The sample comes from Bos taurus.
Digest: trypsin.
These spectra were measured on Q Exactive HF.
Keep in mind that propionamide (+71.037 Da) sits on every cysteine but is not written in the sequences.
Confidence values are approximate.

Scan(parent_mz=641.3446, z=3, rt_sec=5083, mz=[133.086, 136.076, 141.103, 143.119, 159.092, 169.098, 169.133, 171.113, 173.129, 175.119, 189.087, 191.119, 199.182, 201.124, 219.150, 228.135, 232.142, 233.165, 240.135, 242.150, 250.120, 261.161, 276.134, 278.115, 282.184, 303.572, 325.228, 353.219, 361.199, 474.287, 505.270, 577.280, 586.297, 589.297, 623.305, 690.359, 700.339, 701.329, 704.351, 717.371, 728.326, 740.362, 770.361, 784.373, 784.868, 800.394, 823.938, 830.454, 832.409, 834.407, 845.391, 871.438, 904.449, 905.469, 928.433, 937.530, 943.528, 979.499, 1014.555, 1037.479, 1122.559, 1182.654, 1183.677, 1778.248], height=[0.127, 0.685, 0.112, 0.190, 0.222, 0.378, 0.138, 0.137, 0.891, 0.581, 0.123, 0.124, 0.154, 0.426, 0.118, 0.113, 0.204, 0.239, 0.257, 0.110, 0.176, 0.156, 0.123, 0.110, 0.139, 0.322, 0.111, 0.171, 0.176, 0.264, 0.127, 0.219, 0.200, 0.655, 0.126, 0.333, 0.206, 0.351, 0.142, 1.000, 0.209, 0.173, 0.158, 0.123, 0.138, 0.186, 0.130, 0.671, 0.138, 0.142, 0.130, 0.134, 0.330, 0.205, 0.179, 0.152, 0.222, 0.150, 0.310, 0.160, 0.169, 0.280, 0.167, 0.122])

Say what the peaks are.
- 136.076: immonium Y
- 159.092: immonium W
- 175.119: y1
- 189.087: b2
- 240.135: int. PAA
- 353.219: int. PAAL
- 361.199: y2
- 474.287: y3
- 700.339: y5-17
- 717.371: y5
- 740.362: b6
- 830.454: y6
- 943.528: y7
- 979.499: b9
- 1182.654: y10

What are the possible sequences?
STQFLYPAALLQDLWR
Est. probability: 99%

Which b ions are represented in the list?
b2, b6 and b9.

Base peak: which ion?
The ion y5 gives the peak at m/z 717.371; it corresponds to the last 5 residues (QDLWR), charge 1+.

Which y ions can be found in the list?
y1, y2, y3, y5, y6, y7 and y10.

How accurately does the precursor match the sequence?
The calculated value is m/z 641.3439, and the resulting error is +1.1 ppm.